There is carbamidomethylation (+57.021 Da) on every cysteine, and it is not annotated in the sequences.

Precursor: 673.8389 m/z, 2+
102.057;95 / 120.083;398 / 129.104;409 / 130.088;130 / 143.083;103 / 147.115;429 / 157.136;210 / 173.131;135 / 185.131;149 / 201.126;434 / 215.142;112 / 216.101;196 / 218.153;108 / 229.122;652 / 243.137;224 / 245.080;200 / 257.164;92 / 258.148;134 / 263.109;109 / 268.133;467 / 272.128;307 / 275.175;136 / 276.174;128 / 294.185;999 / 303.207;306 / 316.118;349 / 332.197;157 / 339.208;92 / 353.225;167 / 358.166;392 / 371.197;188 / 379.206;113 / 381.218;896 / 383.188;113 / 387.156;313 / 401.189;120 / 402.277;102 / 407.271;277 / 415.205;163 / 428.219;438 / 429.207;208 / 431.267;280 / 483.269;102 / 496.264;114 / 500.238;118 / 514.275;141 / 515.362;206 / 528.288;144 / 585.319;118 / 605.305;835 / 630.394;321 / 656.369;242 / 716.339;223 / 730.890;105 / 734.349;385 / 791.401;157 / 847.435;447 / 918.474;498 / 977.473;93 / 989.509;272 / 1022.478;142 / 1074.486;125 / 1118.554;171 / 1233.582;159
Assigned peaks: 102.057 (immonium E) | 129.104 (y1-H2O) | 130.088 (y1-NH3) | 147.115 (y1) | 201.126 (a2) | 229.122 (b2) | 272.128 (int(EAA)) | 316.118 (int(DEA)) | 358.166 (b3) | 379.206 (y3) | 387.156 (int(DEAA)) | 429.207 (b4) | 500.238 (b5) | 605.305 (y5) | 716.339 (y6-H2O) | 734.349 (y6) | 847.435 (y7) | 918.474 (y8) | 989.509 (y9) | 1118.554 (y10) | 1233.582 (y11)
Putative peptide: IDEAAIEPEMTK 99%
Precursor mass error: +14.6 ppm; Intensity explained: 43%; Bond coverage: 9 of 11; Protein's organism: Carnobacterium divergens; Order taken from the database: P8-E9, M10-T11

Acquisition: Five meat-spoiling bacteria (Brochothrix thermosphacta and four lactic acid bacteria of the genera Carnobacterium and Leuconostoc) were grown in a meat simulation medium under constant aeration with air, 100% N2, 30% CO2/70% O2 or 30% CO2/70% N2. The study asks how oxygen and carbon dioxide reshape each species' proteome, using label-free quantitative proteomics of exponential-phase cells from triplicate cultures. Experimental condition: material: bacterial cells; medium: meat simulation medium; time: exponential growth phase. Protein digestion was performed with trypsin. Note that the data were acquired on Q Exactive HF-X with HCD fragmentation.